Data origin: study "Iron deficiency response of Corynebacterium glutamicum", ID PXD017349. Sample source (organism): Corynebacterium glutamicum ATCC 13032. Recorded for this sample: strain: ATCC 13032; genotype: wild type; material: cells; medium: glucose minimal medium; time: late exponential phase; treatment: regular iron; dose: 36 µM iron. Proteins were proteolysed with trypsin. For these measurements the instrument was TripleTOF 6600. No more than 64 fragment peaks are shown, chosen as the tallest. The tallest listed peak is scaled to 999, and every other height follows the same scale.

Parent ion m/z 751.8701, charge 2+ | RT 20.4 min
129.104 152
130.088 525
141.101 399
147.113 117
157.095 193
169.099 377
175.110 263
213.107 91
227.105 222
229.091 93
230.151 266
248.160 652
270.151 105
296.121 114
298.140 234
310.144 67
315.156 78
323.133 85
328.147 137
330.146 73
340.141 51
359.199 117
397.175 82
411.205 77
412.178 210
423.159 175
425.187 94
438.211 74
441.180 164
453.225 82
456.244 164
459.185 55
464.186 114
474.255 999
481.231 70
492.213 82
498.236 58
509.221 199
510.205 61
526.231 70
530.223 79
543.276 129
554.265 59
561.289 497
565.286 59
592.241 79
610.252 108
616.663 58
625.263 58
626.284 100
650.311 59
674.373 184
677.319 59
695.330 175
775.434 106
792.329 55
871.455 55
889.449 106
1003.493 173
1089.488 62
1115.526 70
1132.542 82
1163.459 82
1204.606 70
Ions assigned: y1 +K 147.113 | y2 +T 248.160 | y4 +PE 474.255 | y5 +S 561.289 | y6 +L 674.373 | y7 +T 775.434 | y8 +N 889.449 | y9 +N 1003.493 | y10 +E 1132.542 | y1-H2O 129.104 | y1-NH3 130.088 | y2-H2O 230.151 | y3-H2O 359.199 | y4-H2O 456.244 | y5-H2O 543.276 | y8-H2O 871.455 | y10-NH3 1115.526 | a2 175.110 | int. PE 227.105 | int. NN 229.091 | int. PAE 298.140 | int. ENNT 459.185
Top candidate: TTPAENNTLSPETK (confidence 99%)
PTMs: none; Precursor mass error: -0.2 ppm; Cleavages seen: 9 of 13; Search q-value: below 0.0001; Protein match: Ribosome hibernation promoting factor (hpf, Q8NSB7); Location: 2-15; Taxon: Corynebacterium glutamicum; Stretches of unproven order: T1-A4, P11-E12